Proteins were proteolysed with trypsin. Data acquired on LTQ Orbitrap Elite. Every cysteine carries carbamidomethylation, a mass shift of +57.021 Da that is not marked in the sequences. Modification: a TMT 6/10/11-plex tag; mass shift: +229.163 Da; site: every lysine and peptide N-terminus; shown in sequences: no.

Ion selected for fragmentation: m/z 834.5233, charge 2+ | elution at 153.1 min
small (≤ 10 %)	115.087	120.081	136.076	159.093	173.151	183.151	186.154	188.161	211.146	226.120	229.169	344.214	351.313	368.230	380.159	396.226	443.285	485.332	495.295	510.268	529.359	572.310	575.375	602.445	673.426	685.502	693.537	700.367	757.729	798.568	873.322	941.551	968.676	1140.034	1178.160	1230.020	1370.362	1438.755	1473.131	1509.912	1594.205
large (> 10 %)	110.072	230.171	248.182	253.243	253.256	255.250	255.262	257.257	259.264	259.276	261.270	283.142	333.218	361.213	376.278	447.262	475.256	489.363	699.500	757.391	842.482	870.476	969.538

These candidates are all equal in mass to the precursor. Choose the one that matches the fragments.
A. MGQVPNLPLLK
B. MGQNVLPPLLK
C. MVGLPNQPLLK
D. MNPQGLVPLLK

D.

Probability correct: 0.99
Fragment annotation: 376.278 = y1 | 489.363 = y2 | 602.445 = y3 | 699.500 = y4 | 798.568 = y5 | 968.676 = y7 | 361.213 = b1 | 475.256 = b2 | 572.310 = b3 | 700.367 = b4 | 757.391 = b5 | 870.476 = b6 | 969.538 = b7 | 333.218 = a1 | 447.262 = a2 | 842.482 = a6 | 941.551 = a7 | 283.142 = int PQG | 396.226 = int PQGL | 495.295 = int PQGLV | 230.171 = cleaved tag